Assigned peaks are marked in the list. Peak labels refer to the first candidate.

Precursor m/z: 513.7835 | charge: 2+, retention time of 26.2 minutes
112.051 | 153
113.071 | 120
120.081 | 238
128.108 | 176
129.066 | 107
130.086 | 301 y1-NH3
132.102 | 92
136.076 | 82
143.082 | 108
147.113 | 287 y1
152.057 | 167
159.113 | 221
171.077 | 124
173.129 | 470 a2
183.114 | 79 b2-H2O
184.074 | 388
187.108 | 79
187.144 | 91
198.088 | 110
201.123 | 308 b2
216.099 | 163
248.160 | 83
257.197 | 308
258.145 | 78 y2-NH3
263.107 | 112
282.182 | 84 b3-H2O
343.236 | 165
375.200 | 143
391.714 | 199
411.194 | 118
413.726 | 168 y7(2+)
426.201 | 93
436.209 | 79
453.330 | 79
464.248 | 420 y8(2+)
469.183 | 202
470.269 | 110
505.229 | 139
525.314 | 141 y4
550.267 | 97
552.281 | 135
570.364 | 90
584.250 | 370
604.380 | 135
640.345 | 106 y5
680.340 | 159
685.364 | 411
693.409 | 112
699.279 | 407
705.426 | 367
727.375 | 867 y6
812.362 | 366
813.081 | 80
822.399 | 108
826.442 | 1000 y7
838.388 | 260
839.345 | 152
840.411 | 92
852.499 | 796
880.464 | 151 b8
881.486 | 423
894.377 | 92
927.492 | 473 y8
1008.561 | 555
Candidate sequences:
* VTVSDHIQK (prob. 99%)
PTMs: none; Chemical formula: C44H75N13O15; Monoisotopic mass: 1025.5506 Da; Error: +1.8 ppm; Matched intensity: 34%; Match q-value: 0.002; Protein: Coatomer subunit gamma-2 (COPG2, Q9UBF2); Protein positions: 755-763; Protein's organism: Homo sapiens; Neutral mass: 1025.552 Da; Order taken from the database: H6-Q8

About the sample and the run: Taxon: Homo sapiens. Sample conditions: material: primary tumor tissue (colon); clinical group: gastrointestinal stromal tumor; extract: HLA class I peptides (W6/32 immunoprecipitation). No protease was used to prepare these peptides. Acquisition instrument: Orbitrap Ascend.